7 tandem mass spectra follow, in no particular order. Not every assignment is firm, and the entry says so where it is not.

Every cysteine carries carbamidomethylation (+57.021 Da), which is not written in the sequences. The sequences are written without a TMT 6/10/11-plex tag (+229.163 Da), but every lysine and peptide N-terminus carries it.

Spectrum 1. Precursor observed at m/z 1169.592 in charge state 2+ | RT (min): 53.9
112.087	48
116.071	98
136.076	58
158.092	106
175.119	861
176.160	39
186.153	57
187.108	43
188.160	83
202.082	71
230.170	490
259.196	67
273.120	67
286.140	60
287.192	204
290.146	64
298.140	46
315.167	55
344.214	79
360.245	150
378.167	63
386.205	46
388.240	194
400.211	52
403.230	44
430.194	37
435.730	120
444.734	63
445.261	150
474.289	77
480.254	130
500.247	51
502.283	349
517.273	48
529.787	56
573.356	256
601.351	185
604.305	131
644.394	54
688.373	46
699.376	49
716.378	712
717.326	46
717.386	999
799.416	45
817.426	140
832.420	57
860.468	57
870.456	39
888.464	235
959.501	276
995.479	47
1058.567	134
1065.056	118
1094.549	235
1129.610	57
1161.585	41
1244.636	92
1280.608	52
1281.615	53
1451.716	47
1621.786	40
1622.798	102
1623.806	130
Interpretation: GTGGVDTAAVADVYDISNIDR, high
Modifications: only the fixed ones
Order not fixed by the main ion series: none
Peak annotations: immonium R-17 112.087, immonium Y 136.076, y1-17 158.092, y1 175.119, int SN 202.082, cleaved tag 230.170, a1 259.196, y2-17 273.120, int VAD 286.140, b1 287.192, y2 290.146, int ISN 315.167, a2 360.245, int DVY 378.167, y3-17 386.205, b2 388.240, y3 403.230, int DISN 430.194, b3 445.261, a4 474.289, y4-17 500.247, b4 502.283, y4 517.273, a5 573.356, b5 601.351, y5 604.305, y6-18 699.376, b6 716.378, y6 717.386, b7-18 799.416, b7 817.426, y7 832.420, a8 860.468, b8-18 870.456, b8 888.464, b9 959.501, y8 995.479, b10 1058.567, y9 1094.549, b11 1129.610, b12 1244.636, y11 1280.608, y11 isotope 1281.615, b15 1621.786, y15 1622.798, y15 isotope 1623.806

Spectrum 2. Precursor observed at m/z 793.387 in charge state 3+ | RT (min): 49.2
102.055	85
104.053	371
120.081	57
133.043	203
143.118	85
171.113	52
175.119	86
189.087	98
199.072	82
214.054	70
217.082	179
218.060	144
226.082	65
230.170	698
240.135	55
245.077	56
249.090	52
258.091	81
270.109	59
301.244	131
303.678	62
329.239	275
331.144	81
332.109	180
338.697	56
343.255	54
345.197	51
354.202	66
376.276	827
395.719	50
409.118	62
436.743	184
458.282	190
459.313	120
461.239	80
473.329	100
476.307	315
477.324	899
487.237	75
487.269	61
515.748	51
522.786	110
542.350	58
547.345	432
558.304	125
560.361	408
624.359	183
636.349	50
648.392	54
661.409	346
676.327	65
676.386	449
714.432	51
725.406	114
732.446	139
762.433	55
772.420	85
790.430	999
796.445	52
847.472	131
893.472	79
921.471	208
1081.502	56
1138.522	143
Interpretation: VFAENMCGLSEDATM[Oxidation]TK, high
Modifications: oxidation on M15
Order not fixed by the main ion series: L9-D12
Peak annotations: immonium E 102.055, immonium M 104.053, immonium F 120.081, immonium C(cam) 133.043, int GL-28 143.118, int GL 171.113, int SE-28 189.087, int SE-18 199.072, int SE 217.082, int CG 218.060, cleaved tag 230.170, int ED 245.077, int TM[Oxidation] 249.090, a1 301.244, y3-18^2+ 303.678, b1 329.239, int CGL 331.144, int SED 332.109, y4-18^2+ 354.202, y1 376.276, y2-18 459.313, b2 476.307, y2 477.324, b3 547.345, y3-64 560.361, y3 624.359, a4 648.392, y4-64 661.409, b4 676.386, y4 725.406, y5-64 732.446, a5 762.433, b5-18 772.420, b5 790.430, y5 796.445, y6-64 847.472, a6 893.472, b6 921.471, b7 1081.502, b8 1138.522

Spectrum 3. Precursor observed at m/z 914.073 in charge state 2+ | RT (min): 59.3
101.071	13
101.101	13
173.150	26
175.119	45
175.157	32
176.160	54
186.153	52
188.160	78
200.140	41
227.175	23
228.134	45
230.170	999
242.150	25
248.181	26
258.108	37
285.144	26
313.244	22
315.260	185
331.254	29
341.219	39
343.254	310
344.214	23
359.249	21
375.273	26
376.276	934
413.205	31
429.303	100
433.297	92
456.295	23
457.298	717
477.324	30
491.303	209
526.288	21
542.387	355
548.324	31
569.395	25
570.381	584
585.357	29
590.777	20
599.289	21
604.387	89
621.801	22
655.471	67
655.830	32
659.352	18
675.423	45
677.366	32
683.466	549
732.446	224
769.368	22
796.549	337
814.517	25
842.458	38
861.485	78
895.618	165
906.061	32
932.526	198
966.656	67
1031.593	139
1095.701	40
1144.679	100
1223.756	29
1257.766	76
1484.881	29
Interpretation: LNIIIVAEGAIDK, high
Modifications: only the fixed ones
Order not fixed by the main ion series: none
Peak annotations: int NI-28 200.140, int II 227.175, int NI 228.134, cleaved tag 230.170, int GAI 242.150, int AEG 258.108, a1 315.260, int NII 341.219, b1 343.254, y1-17 359.249, y1 376.276, a2 429.303, b2 457.298, y2 491.303, a3 542.387, b3 570.381, y3 604.387, a4 655.471, y4 675.423, b4 683.466, y5 732.446, b5 796.549, y6 861.485, b6 895.618, y7 932.526, b7 966.656, y8 1031.593, b8 1095.701, y9 1144.679, b10 1223.756, y10 1257.766, y12 1484.881

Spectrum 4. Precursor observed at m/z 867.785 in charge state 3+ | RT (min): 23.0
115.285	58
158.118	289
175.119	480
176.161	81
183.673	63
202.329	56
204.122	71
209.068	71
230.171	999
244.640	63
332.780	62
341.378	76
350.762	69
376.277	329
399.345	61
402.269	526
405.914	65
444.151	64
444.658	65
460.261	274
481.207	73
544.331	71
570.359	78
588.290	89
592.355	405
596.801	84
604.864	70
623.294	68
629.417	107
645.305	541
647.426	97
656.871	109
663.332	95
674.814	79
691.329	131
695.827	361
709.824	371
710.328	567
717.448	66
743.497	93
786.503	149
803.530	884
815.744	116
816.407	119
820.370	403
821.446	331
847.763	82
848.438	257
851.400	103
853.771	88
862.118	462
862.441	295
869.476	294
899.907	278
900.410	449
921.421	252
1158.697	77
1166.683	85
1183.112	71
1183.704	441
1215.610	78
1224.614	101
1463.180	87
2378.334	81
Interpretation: TECAETPRDEPPADGTLKR, fairly high
Modifications: only the fixed ones
Order not fixed by the main ion series: T1-E2, C3-A4, P7-D9, P11-D14, G15-K18
Peak annotations: y1 175.119, cleaved tag 230.171, y5^2+ 402.269, b2 460.261, y9^2+ 592.355, int GTLK 629.417, b9^2+ 645.305, y10^2+ 656.871, a4 663.332, b4 691.329, b10^2+ 709.824, b10^2+ isotope 710.328, y5-17 786.503, y5 803.530, b5 820.370, prec-17^3+ 862.118, b14^2+ 899.907, b14^2+ isotope 900.410, b6 921.421, y9-17 1166.683, y9 1183.704

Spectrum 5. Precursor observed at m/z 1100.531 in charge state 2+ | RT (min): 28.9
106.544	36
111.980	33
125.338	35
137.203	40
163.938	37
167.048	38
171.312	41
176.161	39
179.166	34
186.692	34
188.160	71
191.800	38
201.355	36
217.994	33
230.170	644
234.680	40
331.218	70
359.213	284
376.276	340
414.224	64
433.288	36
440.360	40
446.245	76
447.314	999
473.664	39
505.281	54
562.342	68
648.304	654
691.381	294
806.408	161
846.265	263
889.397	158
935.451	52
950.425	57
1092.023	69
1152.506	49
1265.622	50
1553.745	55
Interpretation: ESSDSTNTTIEDEDAK, high
Modifications: only the fixed ones
Order not fixed by the main ion series: S3-D4, S5-N7, T8-I10
Peak annotations: cleaved tag 230.170, a1 331.218, b1 359.213, y1 376.276, b2 446.245, y2 447.314, a3 505.281, y3 562.342, b4 648.304, y4 691.381, y5 806.408, y6 935.451, b7 950.425, prec-17^2+ 1092.023

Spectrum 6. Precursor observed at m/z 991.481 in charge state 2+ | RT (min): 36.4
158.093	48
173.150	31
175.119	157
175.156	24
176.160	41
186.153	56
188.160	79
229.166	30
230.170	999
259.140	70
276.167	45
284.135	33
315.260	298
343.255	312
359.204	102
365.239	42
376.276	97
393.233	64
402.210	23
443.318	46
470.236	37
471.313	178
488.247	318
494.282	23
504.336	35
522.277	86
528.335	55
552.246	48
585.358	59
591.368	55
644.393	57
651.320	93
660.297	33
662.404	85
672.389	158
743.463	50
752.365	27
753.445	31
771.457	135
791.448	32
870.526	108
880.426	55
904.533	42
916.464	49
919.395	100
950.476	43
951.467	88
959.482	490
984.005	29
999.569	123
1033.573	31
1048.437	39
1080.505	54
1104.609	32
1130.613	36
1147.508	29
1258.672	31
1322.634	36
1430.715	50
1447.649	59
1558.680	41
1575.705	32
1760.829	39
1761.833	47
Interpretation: IQGGSVVEMQGDEM[Oxidation]TR, high
Modifications: oxidation on M14
Order not fixed by the main ion series: G11-D12, E13-M14
Peak annotations: y1-17 158.093, y1 175.119, cleaved tag 230.170, y2-17 259.140, y2 276.167, a1 315.260, b1 343.255, y3-64 359.204, a2 443.318, b2 471.313, y4-64 488.247, b3 528.335, y4 552.246, b4 585.358, a5 644.393, y6-64 660.297, b5 672.389, a6 743.463, b6-18 753.445, b6 771.457, b7 870.526, y8-64 919.395, prec-64^2+ 959.482, b8 999.569, y9-64 1048.437, b9 1130.613, y10-64 1147.508, b10 1258.672, b12 1430.715, y14-64 1447.649, y15-64 1575.705

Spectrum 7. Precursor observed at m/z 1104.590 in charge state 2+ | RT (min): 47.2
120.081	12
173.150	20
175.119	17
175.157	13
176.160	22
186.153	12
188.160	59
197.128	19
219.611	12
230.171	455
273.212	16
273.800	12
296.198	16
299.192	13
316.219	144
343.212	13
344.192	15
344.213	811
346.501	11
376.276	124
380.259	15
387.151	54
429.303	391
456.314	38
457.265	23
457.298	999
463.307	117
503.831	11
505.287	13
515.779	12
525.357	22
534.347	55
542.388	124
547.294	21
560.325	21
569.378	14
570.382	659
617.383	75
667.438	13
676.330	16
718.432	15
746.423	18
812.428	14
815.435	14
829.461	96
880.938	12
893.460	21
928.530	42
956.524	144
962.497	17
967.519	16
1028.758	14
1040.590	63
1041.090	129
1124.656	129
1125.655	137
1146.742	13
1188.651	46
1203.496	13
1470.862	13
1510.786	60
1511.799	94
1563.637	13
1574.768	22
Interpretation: NLLPSSDPVVM[Oxidation]EM[Oxidation]ASK, low
Peak annotations: int PV 197.128, cleaved tag 230.171, int PVV 296.198, a1 316.219, b1 344.213, y1 376.276, int PSSD 387.151, a2 429.303, b2 457.298, y2 463.307, y3 534.347, a3 542.388, b3 570.382, y4-64 617.383, b4 667.438, y5-64 746.423, y6-64 893.460, a7 928.530, b7 956.524, y9-64 1188.651

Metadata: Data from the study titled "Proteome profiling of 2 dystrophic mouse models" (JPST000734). The specimen is from Mus musculus. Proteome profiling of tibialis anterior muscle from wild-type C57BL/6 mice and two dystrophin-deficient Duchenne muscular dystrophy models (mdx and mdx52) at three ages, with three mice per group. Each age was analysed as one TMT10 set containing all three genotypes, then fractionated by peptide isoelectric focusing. enzyme=trypsin. Recorded with HCD fragmentation (instrument: Q Exactive).